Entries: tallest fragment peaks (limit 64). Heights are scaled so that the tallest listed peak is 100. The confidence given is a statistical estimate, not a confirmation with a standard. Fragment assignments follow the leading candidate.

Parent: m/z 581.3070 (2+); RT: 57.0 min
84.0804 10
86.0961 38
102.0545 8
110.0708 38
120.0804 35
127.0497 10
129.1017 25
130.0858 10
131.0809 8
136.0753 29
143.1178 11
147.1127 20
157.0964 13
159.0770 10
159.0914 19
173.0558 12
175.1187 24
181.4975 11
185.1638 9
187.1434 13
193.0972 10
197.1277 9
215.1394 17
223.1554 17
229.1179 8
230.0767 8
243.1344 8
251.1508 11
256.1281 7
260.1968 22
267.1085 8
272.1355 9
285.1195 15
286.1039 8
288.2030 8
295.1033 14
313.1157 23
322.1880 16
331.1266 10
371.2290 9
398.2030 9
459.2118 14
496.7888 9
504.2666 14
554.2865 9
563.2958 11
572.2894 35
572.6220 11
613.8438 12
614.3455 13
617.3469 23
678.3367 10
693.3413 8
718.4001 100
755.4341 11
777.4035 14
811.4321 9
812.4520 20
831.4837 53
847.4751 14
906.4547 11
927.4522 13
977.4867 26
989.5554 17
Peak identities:
147.1127 y1+
260.1968 y2+
504.2666 y4+
617.3469 y5+
718.4001 y6+
831.4837 y7+
989.5554 y9+
173.0558 b2+
230.0767 b3+
331.1266 b4+
129.1017 y1-H2O+
130.0858 y1-NH3+
371.2290 y3-H2O+
313.1157 b4-H2O+
459.2118 internal-TIDE
84.0804 imm. K-NH3
86.0961 imm. L/I
102.0545 imm. E
Candidate: GDGTITIDELK
Certainty: very likely, 90%
Also possible: none
Error: +6.0 ppm | Cleavages seen: 8 of 10 | Protein match: non-specific serine/threonine protein kinase (CDPK9, A0A125YFH6) | Measured neutral mass: 1160.599 Da | Order not fixed by the main ion series: G1-D2, D8-E9

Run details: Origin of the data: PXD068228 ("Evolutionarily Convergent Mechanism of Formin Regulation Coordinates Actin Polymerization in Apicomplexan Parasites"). The sample derives from Toxoplasma gondii ME49. enzyme=trypsin. The data come from Orbitrap Eclipse.